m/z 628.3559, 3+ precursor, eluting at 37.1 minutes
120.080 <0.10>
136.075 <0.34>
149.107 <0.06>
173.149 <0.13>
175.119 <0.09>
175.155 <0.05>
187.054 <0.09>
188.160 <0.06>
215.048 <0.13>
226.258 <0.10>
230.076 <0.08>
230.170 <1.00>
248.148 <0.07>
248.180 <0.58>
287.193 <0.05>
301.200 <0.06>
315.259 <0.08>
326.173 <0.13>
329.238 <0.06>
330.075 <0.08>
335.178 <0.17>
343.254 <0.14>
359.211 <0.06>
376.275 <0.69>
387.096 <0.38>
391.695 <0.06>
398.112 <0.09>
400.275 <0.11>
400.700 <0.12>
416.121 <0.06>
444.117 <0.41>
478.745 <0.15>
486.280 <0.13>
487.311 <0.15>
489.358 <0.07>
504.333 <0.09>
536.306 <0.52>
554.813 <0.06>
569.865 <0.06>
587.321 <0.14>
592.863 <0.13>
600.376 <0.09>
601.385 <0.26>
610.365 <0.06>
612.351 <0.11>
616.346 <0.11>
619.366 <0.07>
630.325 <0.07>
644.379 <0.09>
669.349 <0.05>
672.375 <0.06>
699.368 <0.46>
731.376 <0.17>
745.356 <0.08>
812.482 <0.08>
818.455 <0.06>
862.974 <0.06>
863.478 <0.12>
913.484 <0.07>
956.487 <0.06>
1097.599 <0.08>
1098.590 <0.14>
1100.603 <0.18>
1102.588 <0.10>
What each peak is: 376.28 -> y(1) +K[TMT6plex]; 504.33 -> y(2) +Q; 601.39 -> y(3) +P; 301.20 -> y(3)^2; 248.15 -> b(2)^2 +[TMT6plex]-AH[Carbamidomethyl]; 669.35 -> b(4) +SS; 335.18 -> b(4)^2; 400.70 -> b(5)^2 +M; 956.49 -> b(7) +VG; 478.75 -> b(7)^2; 487.31 -> y(2)-NH3; 326.17 -> b(4)-H2O^2; 391.70 -> b(5)-H2O^2; 230.17 -> whole tag
Suggested sequence: [TMT6plex]-AH[Carbamidomethyl]SSMVGVNLPQK[TMT6plex]
Probability correct: 0.70
Alternatives: none of these (0.30)
Measured neutral mass: 1882.046 Da

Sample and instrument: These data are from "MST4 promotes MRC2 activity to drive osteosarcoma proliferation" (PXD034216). The biological source of the sample is Homo sapiens. Sample details: strain: SaOS-2; material: osteosarcoma cells; tmt mix: MST4 overexpression and empty vector control, three replicates each. Digestion enzyme: trypsin. Instrument: Orbitrap Fusion (fragmentation by HCD).